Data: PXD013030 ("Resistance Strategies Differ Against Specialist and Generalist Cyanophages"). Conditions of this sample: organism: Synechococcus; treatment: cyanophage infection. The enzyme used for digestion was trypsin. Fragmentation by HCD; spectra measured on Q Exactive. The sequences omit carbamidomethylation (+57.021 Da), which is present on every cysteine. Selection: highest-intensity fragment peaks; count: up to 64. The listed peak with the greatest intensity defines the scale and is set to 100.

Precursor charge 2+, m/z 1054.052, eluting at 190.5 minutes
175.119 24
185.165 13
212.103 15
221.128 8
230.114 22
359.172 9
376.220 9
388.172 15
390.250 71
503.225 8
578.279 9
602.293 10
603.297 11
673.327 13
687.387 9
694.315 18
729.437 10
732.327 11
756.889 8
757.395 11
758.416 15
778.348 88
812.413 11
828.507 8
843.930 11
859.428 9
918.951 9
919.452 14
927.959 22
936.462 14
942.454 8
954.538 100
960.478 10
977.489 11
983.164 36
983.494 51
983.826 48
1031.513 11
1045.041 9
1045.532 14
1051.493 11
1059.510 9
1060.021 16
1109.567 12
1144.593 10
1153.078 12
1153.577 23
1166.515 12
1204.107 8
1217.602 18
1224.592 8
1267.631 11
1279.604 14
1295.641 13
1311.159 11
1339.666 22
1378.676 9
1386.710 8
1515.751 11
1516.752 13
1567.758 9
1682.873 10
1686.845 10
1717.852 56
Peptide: [Delta:H(2)C(2)]-LLHPELVIDDASSLSDTQK - probable
Modifications: an acetaldehyde adduct on the N-terminus
Theoretical neutral mass: 2106.0845 Da
Intensity explained: 26%
Bonds covered: 9 of 18
Observed mass: 2106.089 Da
Order taken from the database: L1-L2, P4-L6, A11-L14, S15-D16, T17-K19
Fragment assignments:
376.220,y3
578.279,y5
936.462,y9
1051.493,y10
1166.515,y11
1279.604,y12
1378.676,y13
1717.852,y16
859.428,y16 2+
927.959,y17 2+
390.250,b3
729.437,b6
828.507,b7
918.951,y17-H2O 2+
1045.041,prec-H2O 2+
1045.532,prec-NH3 2+
919.452,y17-H2O 2+ iso1